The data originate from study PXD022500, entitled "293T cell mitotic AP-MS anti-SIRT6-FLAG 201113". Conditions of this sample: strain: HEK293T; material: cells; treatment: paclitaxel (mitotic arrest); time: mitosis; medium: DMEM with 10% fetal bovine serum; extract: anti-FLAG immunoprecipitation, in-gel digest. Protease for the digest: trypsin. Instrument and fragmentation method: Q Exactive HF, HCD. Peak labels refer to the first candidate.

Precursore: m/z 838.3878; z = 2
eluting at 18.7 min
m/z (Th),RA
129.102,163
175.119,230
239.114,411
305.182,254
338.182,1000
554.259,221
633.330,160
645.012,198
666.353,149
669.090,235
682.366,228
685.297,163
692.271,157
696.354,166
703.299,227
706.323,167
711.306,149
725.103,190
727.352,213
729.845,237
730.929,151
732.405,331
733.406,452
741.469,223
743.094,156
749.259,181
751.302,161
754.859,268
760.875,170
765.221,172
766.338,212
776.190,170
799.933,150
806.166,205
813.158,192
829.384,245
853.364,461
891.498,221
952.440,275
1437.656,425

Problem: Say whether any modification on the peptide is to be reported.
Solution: Nope.

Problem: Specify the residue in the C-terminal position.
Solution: Arginine, written R.

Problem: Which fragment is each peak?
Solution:
175.119,y(1)
338.182,y(2)
554.259,y(4)
766.338,y(6)
853.364,y(7)
952.440,y(8)
1437.656,y(13)
239.114,b(2)
706.323,b(7)-H2O
829.384,prec-H2O 2+

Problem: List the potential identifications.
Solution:
#1 HTSGNNLVSPDTDYR [0.99]